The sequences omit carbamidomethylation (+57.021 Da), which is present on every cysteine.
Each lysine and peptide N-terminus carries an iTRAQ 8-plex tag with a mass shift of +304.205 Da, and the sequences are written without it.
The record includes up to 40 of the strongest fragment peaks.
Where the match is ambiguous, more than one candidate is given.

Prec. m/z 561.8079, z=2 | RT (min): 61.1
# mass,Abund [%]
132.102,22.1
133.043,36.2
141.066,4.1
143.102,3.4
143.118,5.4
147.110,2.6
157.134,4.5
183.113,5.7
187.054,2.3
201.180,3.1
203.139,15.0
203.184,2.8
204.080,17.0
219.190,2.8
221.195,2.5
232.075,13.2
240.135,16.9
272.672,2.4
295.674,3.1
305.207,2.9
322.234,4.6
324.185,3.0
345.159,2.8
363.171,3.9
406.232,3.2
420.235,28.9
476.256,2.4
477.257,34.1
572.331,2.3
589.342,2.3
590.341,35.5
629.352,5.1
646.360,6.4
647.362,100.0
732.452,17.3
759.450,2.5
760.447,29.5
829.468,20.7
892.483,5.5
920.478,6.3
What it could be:
1) DGLGLCAL, probability 0.99
Mods: only the fixed ones | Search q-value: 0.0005 | From protein: Actinin alpha 2 (ACTN2, A0A8D1QD64) | Taxon: Sus scrofa | Observed mass: 1121.601 Da | Order not shown by the fragments: none
Ion assignments:
  132.10 y1
  133.04 immonium C(cam)
  203.14 y2
  204.08 CA-CO internal
  232.08 CA internal
  345.16 y3-H2O
  363.17 y3
  420.24 b1
  476.26 y4
  477.26 b2
  572.33 b3-H2O
  590.34 b3
  629.35 b4-H2O
  646.36 y6
  647.36 b4
  732.45 a5
  760.45 b5
  892.48 a6
  920.48 b6

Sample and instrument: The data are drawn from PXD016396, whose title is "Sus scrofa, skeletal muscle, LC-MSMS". The sample was sourced from Sus scrofa domesticus. Sample details: run type: fraction series; strain: Duroc x Landrace x Large White crossbred; material: longissimus dorsi skeletal muscle; multiplexed diets: control (1.31% lysine), lysine deficiency (0.83% lysine), lysine rescue, pooled reference; fraction: 12. Digestion enzyme: trypsin. Spectra were acquired by HCD fragmentation; the instrument was Orbitrap Fusion.